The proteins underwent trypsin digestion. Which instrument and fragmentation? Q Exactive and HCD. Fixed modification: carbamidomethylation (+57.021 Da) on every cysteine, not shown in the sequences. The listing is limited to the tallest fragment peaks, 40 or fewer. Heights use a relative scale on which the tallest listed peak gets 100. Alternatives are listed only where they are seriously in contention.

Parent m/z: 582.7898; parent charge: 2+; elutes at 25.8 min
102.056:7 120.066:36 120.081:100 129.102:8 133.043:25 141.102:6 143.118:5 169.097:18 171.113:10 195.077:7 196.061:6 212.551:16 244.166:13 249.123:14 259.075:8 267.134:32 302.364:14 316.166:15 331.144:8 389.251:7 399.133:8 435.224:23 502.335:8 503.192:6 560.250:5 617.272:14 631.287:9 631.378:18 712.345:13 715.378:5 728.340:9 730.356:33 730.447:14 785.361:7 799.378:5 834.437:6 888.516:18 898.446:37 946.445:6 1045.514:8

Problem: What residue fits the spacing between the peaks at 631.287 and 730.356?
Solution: The step is 99.069; valine (V) has residue mass 99.068 and matches it.

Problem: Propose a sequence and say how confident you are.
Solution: LGCGDKVPAFT [99%]

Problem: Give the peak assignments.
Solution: {"102.056": "y1-H2O", "120.066": "y1", "120.081": "F immonium", "133.043": "C(cam) immonium", "141.102": "int. PA-CO", "143.118": "a2", "169.097": "int. PA", "171.113": "b2", "249.123": "y2-H2O", "267.134": "y2", "316.166": "int. PAF", "331.144": "b3", "435.224": "y4", "503.192": "b5", "631.287": "b6", "712.345": "b7-H2O", "730.356": "b7", "834.437": "y8", "898.446": "b9", "1045.514": "b10"}

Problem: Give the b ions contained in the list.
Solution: b2, b3, b5, b6, b7, b9 and b10.

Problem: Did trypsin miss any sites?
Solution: Yes, 1: after K6.

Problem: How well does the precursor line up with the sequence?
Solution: Expected m/z 582.7895; deviation +0.5 ppm.

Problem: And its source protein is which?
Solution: Acetyl-CoA C-acetyltransferase (JBJ86_02875, A0AAN5PHP2), residues 80 to 90 (shared; other genes: 5).